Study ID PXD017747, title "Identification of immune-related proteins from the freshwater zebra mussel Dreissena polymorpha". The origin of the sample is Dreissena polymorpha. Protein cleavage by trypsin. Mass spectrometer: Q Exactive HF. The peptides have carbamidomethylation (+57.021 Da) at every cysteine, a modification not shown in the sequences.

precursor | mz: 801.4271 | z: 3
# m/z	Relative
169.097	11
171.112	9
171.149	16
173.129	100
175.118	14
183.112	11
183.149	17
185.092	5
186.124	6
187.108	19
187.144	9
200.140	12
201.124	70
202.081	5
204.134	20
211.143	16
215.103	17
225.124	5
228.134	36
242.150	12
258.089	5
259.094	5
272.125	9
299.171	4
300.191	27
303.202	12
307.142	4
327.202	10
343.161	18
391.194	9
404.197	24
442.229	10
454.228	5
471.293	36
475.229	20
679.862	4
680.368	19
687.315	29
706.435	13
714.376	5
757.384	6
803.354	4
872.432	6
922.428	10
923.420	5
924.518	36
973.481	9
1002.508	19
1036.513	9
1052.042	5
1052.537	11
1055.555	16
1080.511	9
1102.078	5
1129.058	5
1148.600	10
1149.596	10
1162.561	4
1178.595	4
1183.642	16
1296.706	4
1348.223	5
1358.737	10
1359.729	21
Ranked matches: {"SIVVSNFEETIKMPINEPAVGK": "90%"}
PTMs: none
Theoretical neutral mass: 2401.2563 Da
Precursor error: +1.3 ppm
Explained intensity: 58%
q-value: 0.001
Order not fixed by the main ion series: S1-I2, S5-I11, P14-I15, N16-E17, P18-A19, G21-K22
Peak labels:
mz,ion
204.13,y2
303.20,y3
471.29,y5
714.38,y7
924.52,y9
1055.56,y10
1183.64,y11
1002.51,y18(2+)
1052.04,y19(2+)
201.12,b2
300.19,b3
186.12,y2-18
187.11,y2-17
1149.60,y21-17(2+)
183.11,b2-18
173.13,a2
169.10,int. PA
171.11,int. AV
183.15,int. PI-28
200.14,int. IN-28
202.08,int. SN
211.14,int. PI
228.13,int. IN
259.09,int. EE
454.23,int. PINE
1052.54,y19(2+)+i